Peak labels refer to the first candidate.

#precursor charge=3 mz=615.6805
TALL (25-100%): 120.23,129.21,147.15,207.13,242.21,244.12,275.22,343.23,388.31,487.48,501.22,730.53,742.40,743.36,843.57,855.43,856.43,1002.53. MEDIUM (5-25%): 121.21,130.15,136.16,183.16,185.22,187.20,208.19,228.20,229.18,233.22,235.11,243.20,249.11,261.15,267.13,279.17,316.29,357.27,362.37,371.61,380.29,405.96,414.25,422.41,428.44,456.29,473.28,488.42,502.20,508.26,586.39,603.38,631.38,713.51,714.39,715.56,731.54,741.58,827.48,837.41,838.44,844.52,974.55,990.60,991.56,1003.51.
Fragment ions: none made
Rank 1: no confident match
Measured neutral mass: 1844.020 Da

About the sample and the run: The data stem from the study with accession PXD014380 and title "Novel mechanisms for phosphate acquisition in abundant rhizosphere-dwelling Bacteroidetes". The sample was obtained from Flavobacterium sp. 316. The study asks how rhizosphere Flavobacterium acquire phosphorus. The model strain Flavobacterium johnsoniae DSM2064 was grown in triplicate cultures in minimal medium with replete or deplete phosphate, and proteins were analysed by label-free shotgun proteomics. Sample details: strain: DSM2064 (UW101); treatment: phosphate deplete; dose: 50 µM KH2PO4; medium: Minimal A medium with glucose. Proteolytic enzyme: trypsin. Acquisition was done on Orbitrap Fusion ETD. MS2 resolution: low (0.5 m/z tolerance).